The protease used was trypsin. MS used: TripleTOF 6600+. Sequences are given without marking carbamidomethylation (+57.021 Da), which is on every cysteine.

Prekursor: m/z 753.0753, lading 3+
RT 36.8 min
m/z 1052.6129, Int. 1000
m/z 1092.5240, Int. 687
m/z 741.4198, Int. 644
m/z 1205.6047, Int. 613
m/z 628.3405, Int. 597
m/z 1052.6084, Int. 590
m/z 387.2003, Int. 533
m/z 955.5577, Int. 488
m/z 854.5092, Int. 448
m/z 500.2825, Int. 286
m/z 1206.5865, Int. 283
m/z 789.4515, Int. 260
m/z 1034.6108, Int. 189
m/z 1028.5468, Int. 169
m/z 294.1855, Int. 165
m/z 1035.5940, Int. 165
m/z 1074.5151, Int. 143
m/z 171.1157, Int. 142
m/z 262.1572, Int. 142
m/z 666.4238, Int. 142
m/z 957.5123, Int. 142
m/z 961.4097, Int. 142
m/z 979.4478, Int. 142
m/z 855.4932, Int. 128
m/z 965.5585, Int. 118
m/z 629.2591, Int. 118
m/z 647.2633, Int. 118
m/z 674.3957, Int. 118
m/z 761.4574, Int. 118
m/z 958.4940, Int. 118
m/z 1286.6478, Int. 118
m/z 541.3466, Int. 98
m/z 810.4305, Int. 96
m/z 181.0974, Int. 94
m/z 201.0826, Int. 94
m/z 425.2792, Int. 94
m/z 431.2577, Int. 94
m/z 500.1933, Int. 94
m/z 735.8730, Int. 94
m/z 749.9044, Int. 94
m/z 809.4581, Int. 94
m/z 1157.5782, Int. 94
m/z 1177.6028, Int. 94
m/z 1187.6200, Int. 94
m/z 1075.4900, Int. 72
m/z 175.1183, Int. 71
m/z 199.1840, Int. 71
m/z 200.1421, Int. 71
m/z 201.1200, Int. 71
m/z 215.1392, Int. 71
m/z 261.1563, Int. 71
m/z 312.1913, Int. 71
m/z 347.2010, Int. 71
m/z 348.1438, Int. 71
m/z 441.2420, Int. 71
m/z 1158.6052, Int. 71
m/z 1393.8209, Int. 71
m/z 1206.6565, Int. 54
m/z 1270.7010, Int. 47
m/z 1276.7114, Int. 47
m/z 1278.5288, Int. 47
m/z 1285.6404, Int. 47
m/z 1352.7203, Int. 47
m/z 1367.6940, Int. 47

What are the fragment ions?
- y1+, 175.1183
- y3+, 387.2003
- y4+, 500.2825
- y5+, 628.3405
- y6+, 741.4198
- y7+, 854.5092
- y8+, 955.5577
- y9+, 1052.6084
- y12+, 1393.8209
- y13++, 761.4574
- b9+, 979.4478
- b10+, 1092.5240
- b11+, 1205.6047
- y9-H2O+, 1034.6108
- y9-NH3+, 1035.5940
- b5-H2O+, 500.1933
- b6-H2O+, 647.2633
- b9-H2O+, 961.4097
- b10-H2O+, 1074.5151
- b10-NH3+, 1075.4900
- b12-NH3+, 1285.6404
- b14-H2O++, 749.9044
- a11+, 1177.6028
- int. TL, 215.1392
- int. LPT, 312.1913
- int. LLPT, 425.2792

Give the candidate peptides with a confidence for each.
* EASETFAKDLLPTLLQLPDR (secure, 99%)

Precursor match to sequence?
The deviation from the calculated m/z of 753.0740 is +1.7 ppm.

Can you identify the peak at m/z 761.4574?
The ion at m/z 761.4574 is y13++, corresponding to the last 13 residues (KDLLPTLLQLPDR), charge 2+.

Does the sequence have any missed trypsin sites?
1, located after K8.

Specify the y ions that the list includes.
y1, y3, y4, y5, y6, y7, y8, y9, y12 and y13.